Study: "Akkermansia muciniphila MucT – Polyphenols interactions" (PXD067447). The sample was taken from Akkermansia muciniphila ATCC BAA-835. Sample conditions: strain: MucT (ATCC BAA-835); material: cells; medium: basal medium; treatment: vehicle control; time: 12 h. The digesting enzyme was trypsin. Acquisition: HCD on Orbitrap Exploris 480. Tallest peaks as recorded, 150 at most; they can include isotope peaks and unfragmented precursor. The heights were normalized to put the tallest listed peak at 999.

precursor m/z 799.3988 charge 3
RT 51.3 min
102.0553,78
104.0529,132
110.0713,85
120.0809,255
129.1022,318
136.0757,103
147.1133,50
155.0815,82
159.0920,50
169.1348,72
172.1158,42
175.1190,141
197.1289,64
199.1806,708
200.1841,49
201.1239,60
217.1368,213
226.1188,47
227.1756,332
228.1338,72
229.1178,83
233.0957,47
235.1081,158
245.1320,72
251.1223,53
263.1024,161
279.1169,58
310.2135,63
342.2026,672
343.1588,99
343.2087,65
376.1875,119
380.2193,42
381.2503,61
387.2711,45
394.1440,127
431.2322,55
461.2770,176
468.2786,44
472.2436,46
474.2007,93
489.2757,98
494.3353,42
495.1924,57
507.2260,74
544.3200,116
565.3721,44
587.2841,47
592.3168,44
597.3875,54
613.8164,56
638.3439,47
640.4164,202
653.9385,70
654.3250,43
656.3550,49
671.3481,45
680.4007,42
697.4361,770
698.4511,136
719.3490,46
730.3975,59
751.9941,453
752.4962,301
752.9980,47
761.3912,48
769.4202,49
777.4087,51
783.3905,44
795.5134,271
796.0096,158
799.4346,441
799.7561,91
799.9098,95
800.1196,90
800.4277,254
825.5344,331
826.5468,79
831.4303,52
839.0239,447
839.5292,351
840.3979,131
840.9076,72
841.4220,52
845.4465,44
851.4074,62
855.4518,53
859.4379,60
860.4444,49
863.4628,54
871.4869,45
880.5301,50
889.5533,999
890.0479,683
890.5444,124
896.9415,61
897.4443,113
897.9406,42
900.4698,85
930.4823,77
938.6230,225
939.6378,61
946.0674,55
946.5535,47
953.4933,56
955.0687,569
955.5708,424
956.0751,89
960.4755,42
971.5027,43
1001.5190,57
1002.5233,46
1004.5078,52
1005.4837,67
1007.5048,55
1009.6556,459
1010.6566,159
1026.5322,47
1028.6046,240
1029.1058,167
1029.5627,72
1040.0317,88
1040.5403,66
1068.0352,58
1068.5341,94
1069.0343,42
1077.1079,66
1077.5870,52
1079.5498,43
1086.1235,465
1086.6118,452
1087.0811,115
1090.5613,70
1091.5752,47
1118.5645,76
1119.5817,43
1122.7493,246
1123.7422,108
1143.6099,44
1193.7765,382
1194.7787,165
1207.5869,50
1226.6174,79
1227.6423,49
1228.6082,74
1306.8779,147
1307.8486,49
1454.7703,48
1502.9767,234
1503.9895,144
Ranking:
- AGADMILTYYAPQAAEWLQQR (90%)
Elemental formula: C108H162N28O32S | Calculated mass: 2395.1631 Da | Mass error: +4.8 ppm | Explained intensity: 6% | Cleavages seen: 8 of 20 | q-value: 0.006 | Source protein: Delta-aminolevulinic acid dehydratase (Amuc_1730, B2UMJ2) | Location: 311-331 | Taxon: Akkermansia muciniphila | Residues whose order the peaks leave open: A1-A11, P12-Q13
Peak annotations:
Imm-E	102.06
Imm-M	104.05
Imm-Y	136.08
Imm-W	159.09
y_1	175.12
y_3	431.23
y_4	544.32
y_10²⁺	613.82
b_7-H2O	654.33
y_5	730.40
y_6-H2O	841.42
y_6	859.44
y_6 13C	860.44
y_7	930.48
y_8	1001.52
y_8 13C	1002.52
y_10	1226.62
Probable second peptide in the scan: LLDFMTSSPVIAIALKGPGVIVR [z=3] - b_2 227.18, b_3 342.20, y_3 387.27, y_6 640.42, y_7 697.44, y_8 825.53, y_10 1009.66, y_12 1193.78, y_15 1502.98